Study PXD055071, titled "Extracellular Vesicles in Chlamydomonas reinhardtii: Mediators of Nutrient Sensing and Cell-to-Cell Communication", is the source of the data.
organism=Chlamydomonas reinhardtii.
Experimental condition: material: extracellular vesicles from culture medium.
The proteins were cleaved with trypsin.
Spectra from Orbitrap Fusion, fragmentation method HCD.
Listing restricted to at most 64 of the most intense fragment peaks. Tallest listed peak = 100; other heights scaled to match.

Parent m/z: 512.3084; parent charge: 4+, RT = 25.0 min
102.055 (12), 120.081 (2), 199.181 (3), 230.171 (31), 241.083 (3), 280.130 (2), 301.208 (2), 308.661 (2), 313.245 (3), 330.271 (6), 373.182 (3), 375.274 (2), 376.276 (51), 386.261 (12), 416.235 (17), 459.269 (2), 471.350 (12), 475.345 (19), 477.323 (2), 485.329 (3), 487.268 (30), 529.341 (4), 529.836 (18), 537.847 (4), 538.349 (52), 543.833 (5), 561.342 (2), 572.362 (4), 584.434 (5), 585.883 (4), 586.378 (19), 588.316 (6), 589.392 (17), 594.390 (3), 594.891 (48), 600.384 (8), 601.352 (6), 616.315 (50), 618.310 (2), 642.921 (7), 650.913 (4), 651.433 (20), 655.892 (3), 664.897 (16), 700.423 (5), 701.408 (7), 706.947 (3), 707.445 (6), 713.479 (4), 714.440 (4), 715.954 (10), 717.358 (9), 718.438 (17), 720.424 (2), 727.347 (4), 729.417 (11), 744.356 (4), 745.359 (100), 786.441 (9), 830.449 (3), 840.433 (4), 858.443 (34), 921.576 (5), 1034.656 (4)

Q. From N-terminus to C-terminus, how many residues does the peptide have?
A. Residues: 12.

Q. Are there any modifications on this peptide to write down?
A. Yes. On the peptide: a TMT 6/10/11-plex tag on the N-terminus, a TMT 6/10/11-plex tag on K8 and a TMT 6/10/11-plex tag on K12.

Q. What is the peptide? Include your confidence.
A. [TMT6plex]-ADAEELLK[TMT6plex]ENVK[TMT6plex]
Match probability: 99%
Close rivals: nothing close

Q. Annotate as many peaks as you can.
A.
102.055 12 Imm-E
120.081 2 unknown
199.181 3 unknown
230.171 31 whole tag
241.083 3 unknown
280.130 2 unknown
301.208 2 b1
308.661 2 unknown
313.245 3 unknown
330.271 6 unknown
373.182 3 unknown
375.274 2 unknown
376.276 51 y1
386.261 12 unknown
416.235 17 b2
459.269 2 unknown
471.350 12 internal LK[TMT6plex]
475.345 19 y2
477.323 2 unknown
485.329 3 unknown
487.268 30 b3
529.341 4 y5-H2O++
529.836 18 y5-NH3++
537.847 4 unknown
538.349 52 y5++
543.833 5 unknown
561.342 2 unknown
572.362 4 y3-NH3
584.434 5 internal LLK[TMT6plex]
585.883 4 y6-H2O++
586.378 19 y6-NH3++
588.316 6 unknown
589.392 17 y3
594.390 3 unknown
594.891 48 y6++
600.384 8 unknown
601.352 6 internal K[TMT6plex]EN
616.315 50 b4
618.310 2 unknown
642.921 7 y7-NH3++
650.913 4 unknown
651.433 20 y7++
655.892 3 b8-H2O++
664.897 16 b8++
700.423 5 y4-H2O
701.408 7 y4-NH3
706.947 3 y8-H2O++
707.445 6 y8-NH3++
713.479 4 internal ELLK[TMT6plex]
714.440 4 internal LK[TMT6plex]EN
715.954 10 y8++
717.358 9 unknown
718.438 17 y4
720.424 2 unknown
727.347 4 b5-H2O
729.417 11 b9++
744.356 4 unknown
745.359 100 b5
786.441 9 b10++
830.449 3 a6
840.433 4 b6-H2O
858.443 34 b6
921.576 5 unknown
1034.656 4 unknown